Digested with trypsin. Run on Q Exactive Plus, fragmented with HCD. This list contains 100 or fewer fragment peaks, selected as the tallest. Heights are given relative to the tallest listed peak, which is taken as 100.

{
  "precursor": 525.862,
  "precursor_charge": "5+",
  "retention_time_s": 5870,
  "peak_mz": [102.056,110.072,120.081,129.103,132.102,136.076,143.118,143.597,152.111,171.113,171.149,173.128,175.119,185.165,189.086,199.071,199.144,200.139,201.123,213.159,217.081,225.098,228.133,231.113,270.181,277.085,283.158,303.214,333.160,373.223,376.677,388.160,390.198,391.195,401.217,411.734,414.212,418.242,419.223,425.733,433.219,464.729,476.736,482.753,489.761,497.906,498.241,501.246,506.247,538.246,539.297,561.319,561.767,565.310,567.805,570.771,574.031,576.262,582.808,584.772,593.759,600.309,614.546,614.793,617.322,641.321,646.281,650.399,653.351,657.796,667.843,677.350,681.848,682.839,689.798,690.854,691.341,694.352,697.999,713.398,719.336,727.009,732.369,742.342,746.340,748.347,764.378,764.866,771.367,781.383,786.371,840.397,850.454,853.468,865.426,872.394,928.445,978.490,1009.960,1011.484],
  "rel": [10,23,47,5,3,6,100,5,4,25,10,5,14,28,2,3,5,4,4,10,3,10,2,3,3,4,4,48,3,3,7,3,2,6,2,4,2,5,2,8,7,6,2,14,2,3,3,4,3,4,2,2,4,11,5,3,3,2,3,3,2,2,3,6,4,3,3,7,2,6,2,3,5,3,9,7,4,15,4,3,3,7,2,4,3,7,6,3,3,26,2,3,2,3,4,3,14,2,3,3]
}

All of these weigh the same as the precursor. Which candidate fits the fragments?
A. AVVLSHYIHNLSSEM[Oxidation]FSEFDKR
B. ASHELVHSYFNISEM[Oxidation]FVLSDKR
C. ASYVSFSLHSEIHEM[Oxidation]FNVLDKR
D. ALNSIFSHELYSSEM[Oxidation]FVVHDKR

A, namely AVVLSHYIHNLSSEM[Oxidation]FSEFDKR.

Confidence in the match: 0.99
Labelled peaks: 175.119 = y(1) | 303.214 = y(2) | 152.111 = y(2)^2+ | 418.242 = y(3) | 565.310 = y(4) | 283.158 = y(4)^2+ | 694.352 = y(5) | 781.383 = y(6) | 391.195 = y(6)^2+ | 928.445 = y(7) | 464.729 = y(7)^2+ | 538.246 = y(8)^2+ | 646.281 = y(10)^2+ | 689.798 = y(11)^2+ | 746.340 = y(12)^2+ | 1009.960 = y(16)^2+ | 719.336 = y(17)^3+ | 748.347 = y(18)^3+ | 171.113 = b(2) | 270.181 = b(3) | 567.805 = b(10)^2+ | 143.597 = y(2)-17^2+ | 401.217 = y(3)-17 | 1011.484 = y(8)-64 | 506.247 = y(8)-64^2+ | 593.759 = y(9)-18^2+ | 657.796 = y(11)-64^2+ | 143.118 = a(2) | 171.149 = int. VV-28 | 173.128 = int. LS-28 | 185.165 = int. VL-28 | 189.086 = int. SE-28 | 199.071 = int. SE-18 | 199.144 = int. VV | 200.139 = int. NL-28 | 201.123 = int. LS | 213.159 = int. VL | 217.081 = int. SE | 225.098 = int. SH | 228.133 = int. NL | 277.085 = int. EM[Oxidation] | 388.160 = int. SHY | 414.212 = int. HYI | 501.246 = int. LSHY | 102.056 = Imm-E | 110.072 = Imm-H | 120.081 = Imm-F | 136.076 = Imm-Y